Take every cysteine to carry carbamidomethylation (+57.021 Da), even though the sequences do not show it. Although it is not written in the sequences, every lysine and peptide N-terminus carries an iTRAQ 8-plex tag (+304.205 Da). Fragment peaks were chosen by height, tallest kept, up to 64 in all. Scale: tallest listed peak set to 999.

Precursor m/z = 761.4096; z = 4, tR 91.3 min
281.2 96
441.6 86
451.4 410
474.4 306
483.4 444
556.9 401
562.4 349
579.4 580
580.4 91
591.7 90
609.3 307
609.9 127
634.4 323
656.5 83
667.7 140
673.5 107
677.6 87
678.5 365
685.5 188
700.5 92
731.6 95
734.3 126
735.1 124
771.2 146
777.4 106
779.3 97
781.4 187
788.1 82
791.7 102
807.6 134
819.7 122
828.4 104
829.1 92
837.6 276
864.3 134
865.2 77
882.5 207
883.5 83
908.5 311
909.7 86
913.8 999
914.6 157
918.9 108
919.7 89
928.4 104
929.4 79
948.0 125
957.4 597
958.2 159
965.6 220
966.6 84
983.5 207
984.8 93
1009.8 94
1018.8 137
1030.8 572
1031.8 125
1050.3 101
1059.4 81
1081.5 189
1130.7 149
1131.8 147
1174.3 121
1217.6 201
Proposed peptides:
1) AEEFTTFSPFLVAQYVTEVQK	0.99
Formula: C128[13C]14H216N30[15N]2O41
Error: -3.9 ppm
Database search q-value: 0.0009
Source protein: URB2 ribosome biogenesis homolog (Urb2, D4AAN0)
Precursor neutral mass: 3041.609 Da
Residues whose order the peaks leave open: A1-E3, P9-F10, A13-Y15
Identified fragments:
| m/z | ion |
|---|---|
| 451.4 | y1 |
| 562.4 | y2-17 |
| 579.4 | y2 |
| 580.4 | y2 M+1 |
| 634.4 | b3 |
| 678.5 | y3 |
| 685.5 | y9(2+) |
| 731.6 | b10(2+) |
| 781.4 | b4 |
| 788.1 | b11(2+) |
| 791.7 | y11(2+) |
| 807.6 | y4 |
| 837.6 | b12(2+) |
| 882.5 | b5 |
| 883.5 | b5 M+1 |
| 908.5 | y5 |
| 909.7 | y5 M+1 |
| 913.8 | y13(2+) |
| 957.4 | y14(2+) |
| 965.6 | b6-18 |
| 966.6 | b6-18 M+1 |
| 983.5 | b6 |
| 1009.8 | b15-18(2+) |
| 1018.8 | b15(2+) |
| 1030.8 | y15(2+) |
| 1081.5 | y16(2+) |
| 1130.7 | b7 |
| 1174.3 | b18-18(2+) |
| 1217.6 | b8 |

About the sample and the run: The sample material stems from Rattus rattus. The sample: material: INS-1E insulinoma cells; strain: INS-1E. The protease here was trypsin. Which instrument and fragmentation? LTQ Orbitrap Velos and CID. MS2 resolution: low (0.5 m/z tolerance).